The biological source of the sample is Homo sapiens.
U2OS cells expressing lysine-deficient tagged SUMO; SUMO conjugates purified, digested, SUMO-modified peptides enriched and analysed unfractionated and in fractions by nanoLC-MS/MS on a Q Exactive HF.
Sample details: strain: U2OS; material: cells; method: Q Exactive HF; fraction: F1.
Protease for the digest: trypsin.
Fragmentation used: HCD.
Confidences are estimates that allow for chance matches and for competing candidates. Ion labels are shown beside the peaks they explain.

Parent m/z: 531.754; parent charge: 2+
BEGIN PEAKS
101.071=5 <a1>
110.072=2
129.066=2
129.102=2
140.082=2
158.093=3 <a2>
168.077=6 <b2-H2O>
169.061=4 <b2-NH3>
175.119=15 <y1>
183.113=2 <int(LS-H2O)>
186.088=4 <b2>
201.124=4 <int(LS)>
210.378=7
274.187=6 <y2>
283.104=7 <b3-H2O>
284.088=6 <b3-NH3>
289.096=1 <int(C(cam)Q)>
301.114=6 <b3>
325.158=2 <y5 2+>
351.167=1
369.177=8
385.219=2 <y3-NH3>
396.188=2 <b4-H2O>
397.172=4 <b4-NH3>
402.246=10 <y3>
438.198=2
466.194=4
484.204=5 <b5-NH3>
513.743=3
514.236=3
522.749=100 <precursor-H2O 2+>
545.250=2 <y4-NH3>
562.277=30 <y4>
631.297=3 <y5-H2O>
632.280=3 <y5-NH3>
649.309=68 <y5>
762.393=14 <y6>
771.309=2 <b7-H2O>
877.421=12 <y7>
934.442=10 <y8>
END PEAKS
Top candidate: QGDLSC(cam)QVR, very strong, 99%
Calculated monoisotopic mass: 1061.4924 Da | From protein: Zinc finger protein 234 (ZNF234, Q14588) | Protein positions: 127-135